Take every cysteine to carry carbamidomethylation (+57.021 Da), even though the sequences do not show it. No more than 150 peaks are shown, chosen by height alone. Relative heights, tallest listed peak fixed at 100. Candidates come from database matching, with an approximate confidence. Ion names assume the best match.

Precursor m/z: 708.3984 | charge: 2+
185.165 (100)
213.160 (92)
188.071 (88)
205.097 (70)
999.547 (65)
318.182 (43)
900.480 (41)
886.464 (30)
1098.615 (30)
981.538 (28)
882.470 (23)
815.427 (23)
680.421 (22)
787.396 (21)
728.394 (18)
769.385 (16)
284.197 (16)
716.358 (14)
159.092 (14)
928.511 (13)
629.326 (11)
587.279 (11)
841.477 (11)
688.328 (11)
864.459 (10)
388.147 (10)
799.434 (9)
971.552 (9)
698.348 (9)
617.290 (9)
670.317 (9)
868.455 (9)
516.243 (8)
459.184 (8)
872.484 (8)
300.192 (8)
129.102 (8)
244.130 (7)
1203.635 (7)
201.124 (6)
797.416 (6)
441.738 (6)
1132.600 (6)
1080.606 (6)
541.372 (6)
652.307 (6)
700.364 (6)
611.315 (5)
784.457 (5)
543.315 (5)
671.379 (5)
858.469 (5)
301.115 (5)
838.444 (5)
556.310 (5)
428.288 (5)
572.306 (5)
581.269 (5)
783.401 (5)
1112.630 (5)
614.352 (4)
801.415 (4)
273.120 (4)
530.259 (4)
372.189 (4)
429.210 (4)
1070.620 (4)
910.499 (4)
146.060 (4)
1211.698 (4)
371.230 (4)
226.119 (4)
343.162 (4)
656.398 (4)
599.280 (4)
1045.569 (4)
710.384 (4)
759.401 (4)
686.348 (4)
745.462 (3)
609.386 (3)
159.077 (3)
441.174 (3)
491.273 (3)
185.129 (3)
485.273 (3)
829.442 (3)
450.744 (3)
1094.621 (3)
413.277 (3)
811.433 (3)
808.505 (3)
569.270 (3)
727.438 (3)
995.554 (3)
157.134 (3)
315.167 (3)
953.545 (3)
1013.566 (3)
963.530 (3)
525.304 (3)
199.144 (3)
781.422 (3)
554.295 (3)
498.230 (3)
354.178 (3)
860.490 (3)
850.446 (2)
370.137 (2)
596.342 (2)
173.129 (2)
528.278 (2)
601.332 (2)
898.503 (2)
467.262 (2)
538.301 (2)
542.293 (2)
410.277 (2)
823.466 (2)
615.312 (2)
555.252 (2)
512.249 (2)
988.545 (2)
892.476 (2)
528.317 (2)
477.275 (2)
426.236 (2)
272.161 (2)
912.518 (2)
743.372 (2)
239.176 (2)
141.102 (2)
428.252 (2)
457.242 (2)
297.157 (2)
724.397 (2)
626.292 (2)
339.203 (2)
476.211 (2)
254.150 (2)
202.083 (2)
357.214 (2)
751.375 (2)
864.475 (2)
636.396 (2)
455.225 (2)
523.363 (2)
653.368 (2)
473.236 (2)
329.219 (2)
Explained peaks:
m/z 205.097: y1
m/z 318.182: y2
m/z 745.462: y6
m/z 860.490: y7
m/z 988.545: y9
m/z 1045.569: y10
m/z 1132.600: y11
m/z 1203.635: y12
m/z 213.160: b2
m/z 284.197: b3
m/z 371.230: b4
m/z 428.252: b5
m/z 485.273: b6
m/z 556.310: b7
m/z 799.434: b9
m/z 900.480: b10
m/z 450.744: b10^2
m/z 999.547: b11
m/z 1098.615: b12
m/z 1211.698: b13
m/z 467.262: b6-H2O
m/z 538.301: b7-H2O
m/z 781.422: b9-H2O
m/z 882.470: b10-H2O
m/z 441.738: b10-H2O^2
m/z 981.538: b11-H2O
m/z 491.273: b11-H2O^2
m/z 1080.606: b12-H2O
m/z 185.165: a2
m/z 528.317: a7
m/z 872.484: a10
m/z 971.552: a11
m/z 1070.620: a12
m/z 157.134: int(LA-CO)
m/z 159.077: int(AS)
m/z 173.129: int(TV-CO)
m/z 185.129: int(LA)
m/z 199.144: int(VV)
m/z 201.124: int(TV)
m/z 202.083: int(SGG)
m/z 244.130: int(DK)
m/z 254.150: int(LAS-H2O)
m/z 272.161: int(LAS)
m/z 273.120: int(ASGG)
m/z 300.192: int(TVV)
m/z 301.115: int(GGAD)
m/z 315.167: int(ADK)
m/z 329.219: int(KTV)
m/z 372.189: int(GADK)
m/z 413.277: int(TVVL)
m/z 428.288: int(KTVV)
m/z 159.092: Imm-W
Candidates, best first:
1. VLASGGADKTVVLW (prob. 99%)
Mods: none
Formula: C65H106N16O19
Precursor error: +0.2 ppm
Explained intensity: 53%
Bonds covered: 12 of 13
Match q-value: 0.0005
From protein: WD_REPEATS_REGION domain-containing protein (pwp-1, Q9NAQ2)
Protein's organism: Caenorhabditis elegans
Residues whose order the peaks leave open: V1-L2

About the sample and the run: The analysed material came from Caenorhabditis elegans. Sample conditions: strain: syp-4::ha(ie29); gfp::cosa-1(meIs8); genotype: HA-tagged SYP-4, GFP-tagged COSA-1; material: meiotic nuclei from germline; time: young adult (48 hours after L1); medium: peptone-enriched nematode growth medium with E. coli OP50; treatment: bait: anti-HA antibody (SYP-4::HA); extract: anti-HA immunoprecipitation, in-gel digestion. Protein cleavage by chymotrypsin.